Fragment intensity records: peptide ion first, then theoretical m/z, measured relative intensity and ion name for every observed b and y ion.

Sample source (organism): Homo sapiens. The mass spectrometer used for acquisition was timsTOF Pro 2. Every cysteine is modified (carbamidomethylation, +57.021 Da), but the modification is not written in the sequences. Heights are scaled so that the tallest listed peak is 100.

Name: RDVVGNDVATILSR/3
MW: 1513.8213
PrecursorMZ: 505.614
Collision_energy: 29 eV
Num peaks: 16
262.151 32 y2
371.204 28 b3
375.235 25 y3
378.685 20 b7^2+
470.272 21 b4
488.319 51 y4
514.262 31 b10^2+
527.294 54 b5
589.367 27 y5
641.337 33 b6
660.404 41 y6
756.363 100 b7
759.472 18 y7
855.432 6 b8
874.499 28 y8
926.469 20 b9

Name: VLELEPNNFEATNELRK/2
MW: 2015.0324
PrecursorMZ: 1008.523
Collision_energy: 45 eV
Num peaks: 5
342.202 73 b3
455.286 100 b4
831.468 76 y7
1185.579 35 b10
1432.718 6 y12

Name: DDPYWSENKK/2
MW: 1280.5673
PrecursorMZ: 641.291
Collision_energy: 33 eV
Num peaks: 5
328.114 100 b3
491.177 52 b4
605.325 66 y5
791.405 80 y6
954.468 59 y7

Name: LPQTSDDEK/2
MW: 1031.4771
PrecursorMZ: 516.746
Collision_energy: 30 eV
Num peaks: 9
276.155 90 y2
391.182 100 y3
440.250 93 b4
593.241 77 y5
642.309 56 b6
694.289 59 y6
757.336 80 b7
822.348 43 y7
919.400 85 y8

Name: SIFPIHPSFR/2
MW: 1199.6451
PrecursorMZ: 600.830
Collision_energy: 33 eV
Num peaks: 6
409.219 54 y3
506.272 56 y4
695.388 43 b6
756.415 80 y6
853.468 47 y7
1000.536 100 y8

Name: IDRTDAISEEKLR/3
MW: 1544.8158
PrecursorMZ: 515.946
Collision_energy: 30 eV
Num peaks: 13
336.669 48 b6^2+
416.298 52 y3
545.341 75 y4
601.294 39 b5
659.360 64 y11^2+
672.331 79 b6
674.383 48 y5
761.415 100 y6
785.415 70 b7
872.447 41 b8
874.499 35 y7
1001.490 20 b9
1258.627 19 b11

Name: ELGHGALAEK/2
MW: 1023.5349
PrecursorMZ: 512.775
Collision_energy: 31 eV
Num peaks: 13
276.155 39 y2
347.193 33 y3
437.214 76 b4
460.277 44 y4
494.236 42 b5
531.314 27 y5
565.273 68 b6
588.335 52 y6
678.357 32 b7
725.394 28 y7
749.394 26 b8
782.416 100 y8
895.500 33 y9

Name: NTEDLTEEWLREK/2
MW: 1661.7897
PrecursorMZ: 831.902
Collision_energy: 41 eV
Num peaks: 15
432.257 100 y3
460.167 82 b4
545.341 79 y4
573.251 73 b5
731.420 91 y5
803.342 68 b7
860.462 74 y6
932.384 49 b8
989.505 96 y7
1090.553 72 y8
1118.464 62 b9
1203.637 62 y9
1231.548 52 b10
1318.664 48 y10
1447.706 21 y11

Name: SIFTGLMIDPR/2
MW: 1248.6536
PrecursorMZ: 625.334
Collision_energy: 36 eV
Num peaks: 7
272.172 100 y2
631.323 48 y5
744.407 36 y6
801.429 78 y7
902.476 70 y8
1049.545 61 y9
1162.629 57 y10

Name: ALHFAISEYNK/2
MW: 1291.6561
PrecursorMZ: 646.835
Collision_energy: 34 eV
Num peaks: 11
261.156 30 y2
322.187 100 b3
424.219 76 y3
469.256 58 b4
640.294 50 y5
653.377 74 b6
824.415 73 y7
869.452 54 b8
971.483 92 y8
1032.515 43 b9
1108.542 61 y9